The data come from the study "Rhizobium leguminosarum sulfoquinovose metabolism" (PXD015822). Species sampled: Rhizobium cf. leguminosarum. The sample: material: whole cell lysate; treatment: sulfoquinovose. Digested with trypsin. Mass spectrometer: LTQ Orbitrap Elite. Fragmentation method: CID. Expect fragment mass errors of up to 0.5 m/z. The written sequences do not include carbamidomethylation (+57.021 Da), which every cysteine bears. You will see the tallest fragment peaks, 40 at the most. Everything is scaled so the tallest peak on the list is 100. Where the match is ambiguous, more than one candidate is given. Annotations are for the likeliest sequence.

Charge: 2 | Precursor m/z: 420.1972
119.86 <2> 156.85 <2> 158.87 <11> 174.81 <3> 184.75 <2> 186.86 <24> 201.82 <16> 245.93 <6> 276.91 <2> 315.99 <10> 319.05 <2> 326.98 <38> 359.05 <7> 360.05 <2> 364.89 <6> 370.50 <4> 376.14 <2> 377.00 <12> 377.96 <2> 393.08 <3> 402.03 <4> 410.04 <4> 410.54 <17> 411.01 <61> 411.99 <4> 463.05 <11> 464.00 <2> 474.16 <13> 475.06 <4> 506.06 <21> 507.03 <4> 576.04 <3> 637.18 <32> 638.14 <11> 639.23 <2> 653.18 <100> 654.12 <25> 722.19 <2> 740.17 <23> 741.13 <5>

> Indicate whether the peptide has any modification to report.
Negative.

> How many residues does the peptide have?
7 residues long.

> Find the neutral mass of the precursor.
Evaluating 2 × (m/z − 1.00728) gives 838.380 Da.

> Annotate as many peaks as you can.
y3 +SDR at 377.00; y4 +E at 506.06; y5 +F at 653.18; y5^2+ at 326.98; y6 +S at 740.17; y6^2+ at 370.50; b2 +VS at 186.86; b4 +FE at 463.05; y3-H2O at 359.05; y6-H2O at 722.19; b3-H2O at 315.99; a2 at 158.87; a6 at 637.18; p-H2O^2+ at 411.01; immonium F at 119.86; y3 isotope at 377.96; b4 isotope at 464.00; y4 isotope at 507.03; y5 isotope at 654.12; y6 isotope at 741.13

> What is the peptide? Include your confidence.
{"VSFESDR": 0.99}

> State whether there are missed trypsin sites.
None.